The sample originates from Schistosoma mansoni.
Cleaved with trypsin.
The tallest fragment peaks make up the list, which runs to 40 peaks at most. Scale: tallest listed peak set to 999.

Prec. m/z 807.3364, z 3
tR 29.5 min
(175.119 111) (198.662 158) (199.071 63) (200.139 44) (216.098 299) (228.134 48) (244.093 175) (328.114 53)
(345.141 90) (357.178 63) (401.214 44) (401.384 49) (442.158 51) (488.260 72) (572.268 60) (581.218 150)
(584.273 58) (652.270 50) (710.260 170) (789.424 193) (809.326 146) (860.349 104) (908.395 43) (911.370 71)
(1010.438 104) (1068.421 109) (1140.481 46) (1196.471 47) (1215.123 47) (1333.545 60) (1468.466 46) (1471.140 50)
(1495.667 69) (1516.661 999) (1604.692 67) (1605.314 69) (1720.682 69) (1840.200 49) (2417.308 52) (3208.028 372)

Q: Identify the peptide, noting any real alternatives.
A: TNENLEPDSSHQC[Carbamidomethyl]VVEC[Carbamidomethyl]C[Carbamidomethyl]NK 0.99

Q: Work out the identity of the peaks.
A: 216.098 -> b2+, 710.260 -> y5+, 581.218 -> y4+, 809.326 -> y6+, 1068.421 -> y8+, 860.349 -> y14++, 345.141 -> b3+, 199.071 -> b2-NH3+, 357.178 -> internal ENL, 572.268 -> b5+, 1333.545 -> y10+, 328.114 -> b3-NH3+, 442.158 -> b4-NH3+, 652.270 -> internal PDSSHQ, 908.395 -> y7+

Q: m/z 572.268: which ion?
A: The ion b5+ accounts for m/z 572.268: the first 5 residues (TNENL), charge 1+.

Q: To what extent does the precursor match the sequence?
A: The mass error is +1.4 ppm, as the calculated m/z is 807.3352.

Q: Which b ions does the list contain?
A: b2, b3 and b5.